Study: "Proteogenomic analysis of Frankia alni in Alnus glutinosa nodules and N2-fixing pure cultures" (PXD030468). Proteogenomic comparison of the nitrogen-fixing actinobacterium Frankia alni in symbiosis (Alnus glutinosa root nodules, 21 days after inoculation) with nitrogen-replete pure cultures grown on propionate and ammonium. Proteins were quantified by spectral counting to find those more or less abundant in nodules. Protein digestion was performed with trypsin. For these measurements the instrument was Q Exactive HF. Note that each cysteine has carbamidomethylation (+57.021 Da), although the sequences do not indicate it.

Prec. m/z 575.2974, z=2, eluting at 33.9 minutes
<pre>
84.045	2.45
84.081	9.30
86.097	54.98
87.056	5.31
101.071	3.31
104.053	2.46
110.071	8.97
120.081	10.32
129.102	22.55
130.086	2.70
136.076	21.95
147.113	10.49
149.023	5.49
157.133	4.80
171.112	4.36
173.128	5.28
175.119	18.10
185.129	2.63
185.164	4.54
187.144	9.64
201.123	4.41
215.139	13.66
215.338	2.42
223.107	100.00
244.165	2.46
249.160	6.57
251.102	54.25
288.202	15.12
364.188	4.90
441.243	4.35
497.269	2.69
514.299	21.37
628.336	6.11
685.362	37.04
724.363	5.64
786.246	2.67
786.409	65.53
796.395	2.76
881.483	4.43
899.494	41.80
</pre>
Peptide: SYLTGNPEIR
ID confidence: firm
Could also be: none
Modifications: none; Molecular formula: C50H80N14O17; Precursor mass error: -2.0 ppm; Share of listed intensity explained: 80%; Backbone bonds with an ion: 7 of 9; Observed mass: 1148.580 Da; Residues the ladder does not order: S1-Y2, P7-E8
Peaks accounted for: {"84.05": "E-H2O immonium", "86.10": "L/I immonium", "87.06": "N immonium", "136.08": "Y immonium", "175.12": "y1", "187.14": "internal LT-CO", "215.14": "internal LT", "223.11": "a2", "251.10": "b2", "288.20": "y2", "364.19": "b3", "441.24": "y8-H2O 2+", "497.27": "y4-NH3", "514.30": "y4", "628.34": "y5", "685.36": "y6", "786.41": "y7", "881.48": "y8-H2O", "899.49": "y8"}